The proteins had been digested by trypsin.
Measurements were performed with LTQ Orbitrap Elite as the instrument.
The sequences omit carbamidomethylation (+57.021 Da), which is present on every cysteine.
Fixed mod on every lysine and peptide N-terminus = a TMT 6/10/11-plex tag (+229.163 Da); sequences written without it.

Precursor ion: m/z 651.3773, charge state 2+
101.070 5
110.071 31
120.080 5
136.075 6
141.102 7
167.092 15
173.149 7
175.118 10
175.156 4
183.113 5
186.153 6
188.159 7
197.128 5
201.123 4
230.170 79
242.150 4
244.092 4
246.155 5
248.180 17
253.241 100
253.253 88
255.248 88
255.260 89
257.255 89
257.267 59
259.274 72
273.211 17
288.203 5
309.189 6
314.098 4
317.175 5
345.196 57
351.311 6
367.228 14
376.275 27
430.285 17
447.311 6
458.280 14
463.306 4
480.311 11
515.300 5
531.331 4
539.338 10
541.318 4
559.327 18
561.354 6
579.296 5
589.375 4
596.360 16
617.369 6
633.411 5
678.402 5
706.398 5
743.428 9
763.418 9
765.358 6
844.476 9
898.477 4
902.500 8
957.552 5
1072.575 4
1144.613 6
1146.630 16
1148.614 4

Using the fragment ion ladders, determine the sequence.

Precursor at m/z 651.3773 and 2+, hence neutral mass 1300.740 Da.

y ions in order from the C-terminus, measured from water plus a proton (19.018):
y1 376.275: +357.257 = K(+229.16)
y2 539.338: +163.063 = Y
y3 596.360: +57.022 = G
y4 743.428: +147.068 = F
y5 844.476: +101.048 = T
y6 957.552: +113.076 = L/I
Step from the final y ion to the whole peptide (MH+): 344.20 = D with the terminal +229.16

We read the b series from the N-terminus, starting from a proton (1.007):
b1 345.196: +344.189 = D with the terminal +229.16
b2 458.280: +113.084 = L/I
b3 559.327: +101.047 = T
b4 706.398: +147.071 = F
b5 763.418: +57.020 = G
MH+ - H2O - last b ion: 520.32 = maybe K(+229.16) + Y; order not shown

DITFGYK matches; calculated mass 1300.743 Da. Telling L from I takes more than these masses.

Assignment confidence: 0.99
Ions assigned:
cleaved tag	230.170
b(1)	345.196
y(1)	376.275
b(3)	559.327
a(2)	430.285
y(3)	596.360
b(2)	458.280
y(2)	539.338
y(4)	743.428
y(5)	844.476
b(5)	763.418
imm. Y	136.075
a(4)	678.402
imm. F	120.080
y(6)	957.552
b(4)	706.398
a(3)	531.331
b(3)-H2O	541.318